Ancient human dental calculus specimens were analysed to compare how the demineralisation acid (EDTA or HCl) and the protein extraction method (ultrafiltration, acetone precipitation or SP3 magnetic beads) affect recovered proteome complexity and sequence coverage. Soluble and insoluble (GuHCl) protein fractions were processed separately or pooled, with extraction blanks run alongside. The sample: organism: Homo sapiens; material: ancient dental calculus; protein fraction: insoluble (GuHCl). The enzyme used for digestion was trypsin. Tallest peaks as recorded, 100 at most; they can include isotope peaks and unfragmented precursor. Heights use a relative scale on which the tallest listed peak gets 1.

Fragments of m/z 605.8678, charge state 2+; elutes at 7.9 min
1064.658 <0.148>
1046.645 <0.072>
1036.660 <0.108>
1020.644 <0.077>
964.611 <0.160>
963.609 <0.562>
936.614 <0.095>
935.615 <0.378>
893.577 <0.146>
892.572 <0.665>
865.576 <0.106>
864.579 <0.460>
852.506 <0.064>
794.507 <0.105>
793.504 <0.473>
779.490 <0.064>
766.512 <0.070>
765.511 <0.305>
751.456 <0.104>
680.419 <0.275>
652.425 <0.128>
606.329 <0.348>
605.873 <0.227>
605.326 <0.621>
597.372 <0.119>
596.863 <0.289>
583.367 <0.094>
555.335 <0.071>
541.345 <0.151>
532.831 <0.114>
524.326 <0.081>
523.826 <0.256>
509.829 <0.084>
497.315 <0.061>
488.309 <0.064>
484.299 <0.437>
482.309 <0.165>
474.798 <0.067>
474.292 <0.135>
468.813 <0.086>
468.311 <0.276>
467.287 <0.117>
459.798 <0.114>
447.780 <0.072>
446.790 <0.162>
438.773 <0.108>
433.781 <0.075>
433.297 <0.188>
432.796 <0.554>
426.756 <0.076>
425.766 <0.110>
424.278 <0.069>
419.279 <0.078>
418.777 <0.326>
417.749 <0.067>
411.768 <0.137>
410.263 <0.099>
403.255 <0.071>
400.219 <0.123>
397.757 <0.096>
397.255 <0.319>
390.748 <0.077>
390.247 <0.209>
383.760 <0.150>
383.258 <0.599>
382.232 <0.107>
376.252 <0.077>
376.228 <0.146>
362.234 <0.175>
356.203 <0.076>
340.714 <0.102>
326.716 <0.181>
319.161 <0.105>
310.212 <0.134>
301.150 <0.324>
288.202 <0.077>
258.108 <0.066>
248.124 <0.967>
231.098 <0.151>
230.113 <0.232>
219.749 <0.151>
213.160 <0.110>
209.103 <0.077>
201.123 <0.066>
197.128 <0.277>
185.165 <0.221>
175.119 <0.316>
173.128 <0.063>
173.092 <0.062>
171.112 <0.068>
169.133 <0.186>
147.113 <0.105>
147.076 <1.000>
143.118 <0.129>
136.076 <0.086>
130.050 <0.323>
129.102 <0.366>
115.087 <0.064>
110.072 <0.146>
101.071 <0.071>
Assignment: RQAKPVIVATQ
Confidence: 0.99
Molecular formula: C53H95N17O15 | Calculated monoisotopic mass: 1209.7194 Da | Error: +1.4 ppm | Bond coverage: 7 of 10 | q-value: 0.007 | Observed mass: 1209.721 Da | Residues the ladder does not order: R1-A3, P5-V6
Marked peaks: {"147.076": "y1 +Q", "248.124": "y2 +T", "319.161": "y3 +A", "356.203": "b3 +RQA", "484.299": "b4 +K", "680.419": "b6 +PV", "340.714": "b6 2+", "793.504": "b7 +I", "397.255": "b7 2+", "892.572": "b8 +V", "446.790": "b8 2+", "963.609": "b9 +A", "482.309": "b9 2+", "1064.658": "b10 +T", "532.831": "b10 2+", "130.050": "y1-NH3", "230.113": "y2-H2O", "231.098": "y2-NH3", "301.150": "y3-H2O", "400.219": "y4-H2O", "1046.645": "b10-H2O", "523.826": "b10-H2O 2+", "652.425": "a6", "765.511": "a7", "864.579": "a8", "935.615": "a9", "1036.660": "a10", "596.863": "parent-H2O 2+", "143.118": "internal VA-CO", "169.133": "internal PV-CO", "171.112": "internal VA", "173.092": "internal AT", "185.165": "internal VI-CO", "197.128": "internal PV", "213.160": "internal VI", "310.212": "internal PVI", "101.071": "imm. Q", "397.757": "b7 2+ 13C", "524.326": "b10-H2O 2+ 13C", "766.512": "a7 13C", "794.507": "b7 13C", "865.576": "a8 13C", "893.577": "b8 13C", "936.614": "a9 13C", "964.611": "b9 13C"}